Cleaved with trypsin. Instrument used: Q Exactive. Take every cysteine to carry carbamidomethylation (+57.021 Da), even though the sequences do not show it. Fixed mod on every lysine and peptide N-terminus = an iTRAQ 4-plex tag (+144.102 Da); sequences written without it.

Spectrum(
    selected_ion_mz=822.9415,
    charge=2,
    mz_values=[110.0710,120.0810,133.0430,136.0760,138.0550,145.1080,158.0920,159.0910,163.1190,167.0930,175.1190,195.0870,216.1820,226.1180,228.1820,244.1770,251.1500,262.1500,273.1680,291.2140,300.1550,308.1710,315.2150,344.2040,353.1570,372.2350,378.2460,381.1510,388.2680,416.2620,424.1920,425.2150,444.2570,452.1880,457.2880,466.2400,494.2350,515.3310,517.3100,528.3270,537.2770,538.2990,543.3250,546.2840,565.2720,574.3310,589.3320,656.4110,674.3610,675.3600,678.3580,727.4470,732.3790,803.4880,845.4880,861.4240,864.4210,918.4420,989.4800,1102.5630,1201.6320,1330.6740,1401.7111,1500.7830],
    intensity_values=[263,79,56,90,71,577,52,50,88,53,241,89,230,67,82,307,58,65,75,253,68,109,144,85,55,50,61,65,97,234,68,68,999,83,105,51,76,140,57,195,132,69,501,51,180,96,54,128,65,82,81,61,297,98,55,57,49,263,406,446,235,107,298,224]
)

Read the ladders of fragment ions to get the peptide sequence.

The precursor has m/z 822.9415 and charge 2+, which gives a neutral mass of 1643.868 Da.

y series read C-terminus first; origin at water plus a proton (19.018):
y1 175.1190: +156.1012 = R
y2 262.1500: +87.0310 = S
y3 425.2150: +163.0650 = Y
y4 538.2990: +113.0840 = L/I
y5 675.3600: +137.0610 = H
y6 732.3790: +57.0190 = G
y7 861.4240: +129.0450 = E
y8 918.4420: +57.0180 = G
y9 989.4800: +71.0380 = A
y10 1102.5630: +113.0830 = L/I
y11 1201.6320: +99.0690 = V
y12 1330.6740: +129.0420 = E
y13 1401.7111: +71.0371 = A
Step from the final y ion to the whole peptide (MH+): 243.16 = V with the terminal +144.10

The b ions, taken from the N-terminus, build up from a proton (1.007):
b1 244.1770: +243.1697 = V with the terminal +144.10
b2 315.2150: +71.0380 = A
b3 444.2570: +129.0420 = E
b4 543.3250: +99.0680 = V
b5 656.4110: +113.0860 = L/I
b6 727.4470: +71.0360 = A

Record: peptide VAEVLAGEGHLYSR, matched; mass 1643.875 Da, calculated. Note that the steps do not separate L from I.

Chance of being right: 99%
Peaks accounted for: 175.1190 (y1 +R), 262.1500 (y2 +S), 425.2150 (y3 +Y), 538.2990 (y4 +L), 675.3600 (y5 +H), 732.3790 (y6 +G), 861.4240 (y7 +E), 918.4420 (y8 +G), 989.4800 (y9 +A), 1102.5630 (y10 +L), 1201.6320 (y11 +V), 1330.6740 (y12 +E), 1401.7111 (y13 +A), 244.1770 (b1 +V), 315.2150 (b2 +A), 444.2570 (b3 +E), 543.3250 (b4 +V), 656.4110 (b5 +L), 727.4470 (b6 +A), 158.0920 (y1-17), 216.1820 (a1), 416.2620 (a3), 515.3310 (a4), 167.0930 (GH-28 internal), 195.0870 (GH internal), 251.1500 (HL internal), 300.1550 (AEV internal), 308.1710 (GHL internal), 381.1510 (GEGH internal), 110.0710 (immonium H), 136.0760 (immonium Y), 145.1080 (whole tag)